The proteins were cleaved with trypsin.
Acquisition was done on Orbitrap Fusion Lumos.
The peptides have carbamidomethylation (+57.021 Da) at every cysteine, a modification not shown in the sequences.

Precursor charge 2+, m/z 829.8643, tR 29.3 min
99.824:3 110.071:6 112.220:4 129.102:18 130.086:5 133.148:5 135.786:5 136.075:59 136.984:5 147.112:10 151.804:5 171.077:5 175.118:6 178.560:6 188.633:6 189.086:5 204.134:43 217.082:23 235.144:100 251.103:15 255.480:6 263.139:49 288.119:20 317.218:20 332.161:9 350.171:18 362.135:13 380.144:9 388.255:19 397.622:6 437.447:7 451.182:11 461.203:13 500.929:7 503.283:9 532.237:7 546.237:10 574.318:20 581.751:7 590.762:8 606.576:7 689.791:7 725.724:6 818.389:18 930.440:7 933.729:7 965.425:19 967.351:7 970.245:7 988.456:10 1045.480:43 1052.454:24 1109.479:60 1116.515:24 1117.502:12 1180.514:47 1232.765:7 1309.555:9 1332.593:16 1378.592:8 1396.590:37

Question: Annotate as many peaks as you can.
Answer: y1 147.112, y2 204.134, y3 317.218, y4 388.255, y5 503.283, y6 574.318, y8 818.389, y9 965.425, y10 1052.454, y11 1109.479, y12 1180.514, y12(2+) 590.762, y13 1309.555, y14 1396.590, b2 263.139, b3 350.171, y1-18 129.102, y1-17 130.086, y10-64 988.456, y11-64 1045.480, y11-18(2+) 546.237, y12-64 1116.515, y12-18(2+) 581.751, y14-64 1332.593, y14-18(2+) 689.791, b3-18 332.161, b4-18 461.203, b5-18 532.237, a2 235.144, int. SE-28 189.086, int. SE 217.082, int. YS 251.103, int. SEA 288.119, int. YSE-18 362.135, int. YSE 380.144, int. YSEA 451.182, imm Y 136.075

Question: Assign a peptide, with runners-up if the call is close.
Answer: VYSEAGSM[+15.9949]DEADALGK [0.99]

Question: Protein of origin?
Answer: Phosphoglucomutase/phosphomannomutase (PIOMA14_II_0086, A0A0T7ANK1), residues 438 to 453; it is shared, with other genes numbering 2.

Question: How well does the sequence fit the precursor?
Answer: Taking 829.8643 as the calculated m/z, the error equals -0.1 ppm.

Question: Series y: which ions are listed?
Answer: y1, y2, y3, y4, y5, y6, y8, y9, y10, y11, y12, y13 and y14.